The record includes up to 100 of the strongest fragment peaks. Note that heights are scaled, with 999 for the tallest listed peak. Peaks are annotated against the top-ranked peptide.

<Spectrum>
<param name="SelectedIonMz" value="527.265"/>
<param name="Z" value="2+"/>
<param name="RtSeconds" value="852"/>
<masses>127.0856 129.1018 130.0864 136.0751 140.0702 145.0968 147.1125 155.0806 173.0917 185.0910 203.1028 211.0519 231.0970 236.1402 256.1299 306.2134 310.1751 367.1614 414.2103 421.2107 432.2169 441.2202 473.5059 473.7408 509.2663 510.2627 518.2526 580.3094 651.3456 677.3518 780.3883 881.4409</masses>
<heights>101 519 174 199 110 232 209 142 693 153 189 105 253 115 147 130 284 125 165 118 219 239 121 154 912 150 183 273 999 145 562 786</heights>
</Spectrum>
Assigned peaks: {"147.1125": "y1+", "310.1751": "y2+", "509.2663": "y4+", "580.3094": "y5+", "651.3456": "y6+", "780.3883": "y7+", "881.4409": "y8+", "441.2202": "y8++", "173.0917": "b2+", "129.1018": "y1-H2O+", "130.0864": "y1-NH3+", "421.2107": "y3-NH3+", "432.2169": "y8-H2O++", "155.0806": "b2-H2O+", "256.1299": "b3-H2O+", "145.0968": "a2+", "518.2526": "precursor-H2O++", "185.0910": "internal TT-H2O", "203.1028": "internal TT", "231.0970": "internal TE", "136.0751": "Y immonium"}
Suggested sequence: ATTEAAAQYK
Confidence: 99%
Modifications: none
Formula: C45H72N12O17
Matched intensity: 84%
Cleavages seen: 7 of 9
From protein: V-type proton ATPase subunit E (vatE, O00780)
Protein positions: 145-154
Protein's organism: Dictyostelium discoideum
Observed mass: 1052.515 Da
Order taken from the database: A1-T2, A7-Q8

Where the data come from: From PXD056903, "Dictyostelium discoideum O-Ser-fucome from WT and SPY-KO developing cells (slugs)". The sample comes from Dictyostelium discoideum. The sample: strain: AX3; genotype: wild type; treatment: immunoprecipitation with anti-O-Ser-fucose antibody; extract: anti-FOS immunoprecipitate. Proteins were digested with trypsin. The measurements used Q Exactive Plus as the mass spectrometer and HCD for fragmentation.